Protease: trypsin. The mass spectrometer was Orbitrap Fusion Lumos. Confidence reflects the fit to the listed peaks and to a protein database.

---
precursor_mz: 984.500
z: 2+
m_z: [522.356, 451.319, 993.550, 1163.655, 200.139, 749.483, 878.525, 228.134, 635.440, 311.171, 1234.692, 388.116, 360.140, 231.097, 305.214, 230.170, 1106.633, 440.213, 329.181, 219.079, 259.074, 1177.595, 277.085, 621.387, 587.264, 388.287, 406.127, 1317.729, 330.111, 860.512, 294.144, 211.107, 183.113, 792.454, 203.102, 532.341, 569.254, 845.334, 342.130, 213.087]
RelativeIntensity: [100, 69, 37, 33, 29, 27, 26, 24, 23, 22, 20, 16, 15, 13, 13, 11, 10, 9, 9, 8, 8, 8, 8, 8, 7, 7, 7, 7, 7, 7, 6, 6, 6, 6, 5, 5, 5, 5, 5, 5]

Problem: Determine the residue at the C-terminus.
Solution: K (lysine).

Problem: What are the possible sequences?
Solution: NLTEEM[Oxidation]AGLDENIAK[TMTpro] [confident, 99%]

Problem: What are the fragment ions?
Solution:
451.319	y1+
522.356	y2+
635.440	y3+
749.483	y4+
878.525	y5+
993.550	y6+
1106.633	y7+
1163.655	y8+
1234.692	y9+
228.134	b2+
329.181	b3+
587.264	b5+
860.512	y5-H2O+
1317.729	y10-CH4SO+
211.107	b2-NH3+
311.171	b3-H2O+
440.213	b4-H2O+
569.254	b5-H2O+
845.334	b8-NH3+
200.139	a2+
203.102	int(TE-CO)
213.087	int(TE-H2O)
219.079	int(M[Oxidation]A)
231.097	int(TE)
259.074	int(EM[Oxidation]-H2O)
277.085	int(EM[Oxidation])
342.130	int(TEE-H2O)
360.140	int(TEE)
388.116	int(EEM[Oxidation]-H2O)
406.127	int(EEM[Oxidation])
305.214	intact tag

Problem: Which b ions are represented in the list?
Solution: b2, b3 and b5.

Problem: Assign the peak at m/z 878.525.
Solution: m/z 878.525 is y5+: the last 5 residues (ENIAK), charge 1+.

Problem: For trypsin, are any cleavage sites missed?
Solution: There are none.

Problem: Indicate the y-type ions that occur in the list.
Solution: y1, y2, y3, y4, y5, y6, y7, y8 and y9.